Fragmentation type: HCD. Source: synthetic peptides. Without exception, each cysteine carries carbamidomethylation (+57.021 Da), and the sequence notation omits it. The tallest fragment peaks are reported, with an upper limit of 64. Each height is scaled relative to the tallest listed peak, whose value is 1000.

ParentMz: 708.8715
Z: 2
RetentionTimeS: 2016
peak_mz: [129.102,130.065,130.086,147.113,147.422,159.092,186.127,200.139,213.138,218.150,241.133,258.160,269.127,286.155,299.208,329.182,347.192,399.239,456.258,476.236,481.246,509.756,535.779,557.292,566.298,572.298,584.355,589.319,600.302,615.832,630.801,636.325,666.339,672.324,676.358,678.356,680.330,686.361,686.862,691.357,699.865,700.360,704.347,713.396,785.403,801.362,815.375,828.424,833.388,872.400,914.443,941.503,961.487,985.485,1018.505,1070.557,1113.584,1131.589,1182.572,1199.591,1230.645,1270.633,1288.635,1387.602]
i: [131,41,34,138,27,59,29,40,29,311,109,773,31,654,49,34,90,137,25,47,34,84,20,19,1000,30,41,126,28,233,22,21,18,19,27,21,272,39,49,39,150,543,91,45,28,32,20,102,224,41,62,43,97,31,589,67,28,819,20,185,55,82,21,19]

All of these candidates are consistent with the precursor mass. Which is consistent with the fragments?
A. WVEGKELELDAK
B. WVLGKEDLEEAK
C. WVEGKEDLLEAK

Select B (WVLGKEDLEEAK). Series b and y, matched ions: 10 for A, 26 for B and 13 for C.

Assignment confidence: 99%
Matched peaks:
y_1 147.113
y_2 218.150
y_3 347.192
y_4 476.236
y_5 589.319
y_6 704.347
y_7 833.388
y_8 961.487
y_8(2+) 481.246
y_9 1018.505
y_9(2+) 509.756
y_10 1131.589
y_10(2+) 566.298
y_11(2+) 615.832
b_2 286.155
b_3 399.239
b_4 456.258
b_5 584.355
b_6 713.396
b_7 828.424
b_8 941.503
b_9 1070.557
b_9(2+) 535.779
b_10 1199.591
b_10(2+) 600.302
b_11 1270.633
y_1-18 129.102
y_1-17 130.086
y_2-18 200.139
y_3-18 329.182
y_5-17 572.298
y_7-18 815.375
y_10-18 1113.584
y_10-18(2+) 557.292
b_10-17 1182.572
a_2 258.160
p-18(2+) 699.865
p-17(2+) 700.360
internal LGK 299.208
imm W 159.092